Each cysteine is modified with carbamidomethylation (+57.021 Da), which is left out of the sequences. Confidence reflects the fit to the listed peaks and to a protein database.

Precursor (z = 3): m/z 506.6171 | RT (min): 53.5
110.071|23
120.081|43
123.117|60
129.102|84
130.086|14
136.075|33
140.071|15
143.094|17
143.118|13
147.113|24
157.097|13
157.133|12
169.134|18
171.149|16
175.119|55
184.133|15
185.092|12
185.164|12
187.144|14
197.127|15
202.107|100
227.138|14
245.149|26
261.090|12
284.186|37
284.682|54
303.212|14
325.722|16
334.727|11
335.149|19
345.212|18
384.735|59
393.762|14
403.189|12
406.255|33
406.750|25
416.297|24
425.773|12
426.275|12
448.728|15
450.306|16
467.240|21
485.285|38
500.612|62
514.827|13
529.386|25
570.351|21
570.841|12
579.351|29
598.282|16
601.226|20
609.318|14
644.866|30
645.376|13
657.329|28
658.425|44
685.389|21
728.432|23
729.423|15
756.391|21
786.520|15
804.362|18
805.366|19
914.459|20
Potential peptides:
* QTMEELKELLKR (99%)
Modified residues: none; Theoretical neutral mass: 1516.8283 Da; Precursor mass error: +0.8 ppm; Backbone bonds with an ion: 10 of 11; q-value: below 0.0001; Residues the ladder does not order: Q1-T2
Annotated peaks: y1+ 175.119 | y2+ 303.212 | y6++ 393.762 | y3+ 416.297 | y7++ 450.306 | precursor-H2O+++ 500.612 | y8++ 514.827 | y4+ 529.386 | y9-NH3++ 570.841 | y9++ 579.351 | b5-H2O+ 601.226 | y10++ 644.866 | y5+ 658.425 | y6+ 786.520

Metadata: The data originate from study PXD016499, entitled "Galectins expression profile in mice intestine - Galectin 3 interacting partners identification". Source species: Mus musculus. Sample conditions: strain: C57BL/6; material: jejunum enterocytes. The protein sample was treated with trypsin for digestion. Fragmentation used: HCD.